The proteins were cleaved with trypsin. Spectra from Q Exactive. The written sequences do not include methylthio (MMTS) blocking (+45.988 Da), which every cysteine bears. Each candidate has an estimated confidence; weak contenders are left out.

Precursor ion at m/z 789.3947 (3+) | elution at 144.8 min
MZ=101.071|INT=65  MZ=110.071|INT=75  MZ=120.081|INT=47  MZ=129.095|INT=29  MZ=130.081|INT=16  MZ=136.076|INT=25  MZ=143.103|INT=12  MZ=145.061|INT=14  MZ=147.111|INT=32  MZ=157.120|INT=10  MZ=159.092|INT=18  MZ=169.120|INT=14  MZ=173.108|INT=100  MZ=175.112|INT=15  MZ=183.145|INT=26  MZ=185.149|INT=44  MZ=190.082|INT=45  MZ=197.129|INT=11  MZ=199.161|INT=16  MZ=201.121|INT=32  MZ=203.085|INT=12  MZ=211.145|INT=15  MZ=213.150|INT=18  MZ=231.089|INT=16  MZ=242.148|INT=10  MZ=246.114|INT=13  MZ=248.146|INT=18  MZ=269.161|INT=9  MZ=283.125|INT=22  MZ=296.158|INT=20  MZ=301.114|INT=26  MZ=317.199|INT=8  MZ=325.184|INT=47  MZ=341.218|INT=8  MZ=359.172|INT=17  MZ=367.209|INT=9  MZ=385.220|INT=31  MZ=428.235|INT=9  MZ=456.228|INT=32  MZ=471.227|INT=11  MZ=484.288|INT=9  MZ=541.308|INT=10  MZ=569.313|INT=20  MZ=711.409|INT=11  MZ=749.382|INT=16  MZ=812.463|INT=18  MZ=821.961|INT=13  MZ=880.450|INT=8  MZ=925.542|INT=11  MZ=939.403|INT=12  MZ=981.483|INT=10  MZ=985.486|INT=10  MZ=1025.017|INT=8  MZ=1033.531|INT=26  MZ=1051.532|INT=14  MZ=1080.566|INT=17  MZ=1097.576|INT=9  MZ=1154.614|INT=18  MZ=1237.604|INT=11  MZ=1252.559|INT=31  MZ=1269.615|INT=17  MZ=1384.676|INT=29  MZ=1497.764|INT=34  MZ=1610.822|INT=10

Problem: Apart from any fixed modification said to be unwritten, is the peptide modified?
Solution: No reportable modification.

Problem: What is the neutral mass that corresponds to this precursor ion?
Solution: 2365.162 Da, obtained as 3 × (m/z − 1.00728).

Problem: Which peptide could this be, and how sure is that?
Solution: DGQPLNMILDDGGDLTNLVHTK
Reliability: 0.99
Alternatives: none

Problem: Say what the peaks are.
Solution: 110.071 imm(H); 101.071 imm(Q); 1497.764 y14+; 147.111 y1+; 456.228 int(PLNM); 1252.559 b12-NH3+; 385.220 y3+; 1384.676 y13+; 1033.531 y19++; 301.114 b3+; 569.313 int(PLNMI); 812.463 y7+; 1154.614 y11+; 1080.566 y10-NH3+; 359.172 int(LNM); 749.382 y14++; 145.061 a2+; 711.409 y6+; 925.542 y8+; 1610.822 y15+; 484.288 y4+; 1097.576 y10+; 367.209 y3-H2O+; 1025.017 y19-NH3++